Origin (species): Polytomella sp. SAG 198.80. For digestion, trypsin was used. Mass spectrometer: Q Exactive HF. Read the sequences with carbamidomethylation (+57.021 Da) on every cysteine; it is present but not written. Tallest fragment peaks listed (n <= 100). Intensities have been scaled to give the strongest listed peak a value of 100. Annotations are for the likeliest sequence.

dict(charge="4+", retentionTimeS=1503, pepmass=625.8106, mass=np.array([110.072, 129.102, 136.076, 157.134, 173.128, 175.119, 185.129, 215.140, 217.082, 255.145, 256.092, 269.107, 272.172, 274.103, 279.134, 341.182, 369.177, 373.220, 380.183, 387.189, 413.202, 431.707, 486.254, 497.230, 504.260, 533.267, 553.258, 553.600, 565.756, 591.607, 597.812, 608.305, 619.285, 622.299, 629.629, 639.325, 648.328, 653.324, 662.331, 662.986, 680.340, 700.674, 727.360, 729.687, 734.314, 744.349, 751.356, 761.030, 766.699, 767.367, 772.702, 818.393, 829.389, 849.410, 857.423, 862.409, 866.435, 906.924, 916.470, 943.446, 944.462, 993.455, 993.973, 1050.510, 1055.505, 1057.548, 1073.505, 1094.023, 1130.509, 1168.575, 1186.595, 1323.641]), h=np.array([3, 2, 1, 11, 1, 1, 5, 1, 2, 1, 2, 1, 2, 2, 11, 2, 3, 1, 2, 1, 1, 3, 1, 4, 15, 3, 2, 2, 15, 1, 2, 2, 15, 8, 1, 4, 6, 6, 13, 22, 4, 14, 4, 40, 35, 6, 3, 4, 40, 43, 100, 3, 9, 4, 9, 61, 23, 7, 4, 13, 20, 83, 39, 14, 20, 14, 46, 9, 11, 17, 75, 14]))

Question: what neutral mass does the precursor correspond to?
Taking the proton mass 1.00728 off the m/z and then multiplying by 4 gives 2499.213 Da.

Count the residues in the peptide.
Peptide length = 21 residues.

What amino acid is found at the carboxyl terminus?
Arginine, i.e. R.

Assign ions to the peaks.
772.70 -> y19 3+, 993.46 -> y8, 862.41 -> y7, 729.69 -> y18 3+, 993.97 -> y16 2+, 734.31 -> y6, 662.99 -> y16 3+, 1055.51 -> b18-H2O 2+, 565.76 -> y9 2+, 504.26 -> y4, 619.29 -> y5, 1050.51 -> y17 2+, 700.67 -> y17 3+, 943.45 -> y15 2+, 1130.51 -> y9, 157.13 -> a2, 1094.02 -> y18 2+, 829.39 -> y13 2+, 622.30 -> y10 2+, 185.13 -> b2, 497.23 -> y8 2+, 110.07 -> imm. H, 431.71 -> y7 2+, 553.26 -> y13 3+, 272.17 -> y2, 217.08 -> ES internal, 255.15 -> y2-NH3, 215.14 -> IT internal, 486.25 -> y4-H2O, 269.11 -> HM internal, 175.12 -> y1, 373.22 -> y3, 591.61 -> y14 3+

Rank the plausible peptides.
AIESITLDREEIHMKDDMTPR (very strong)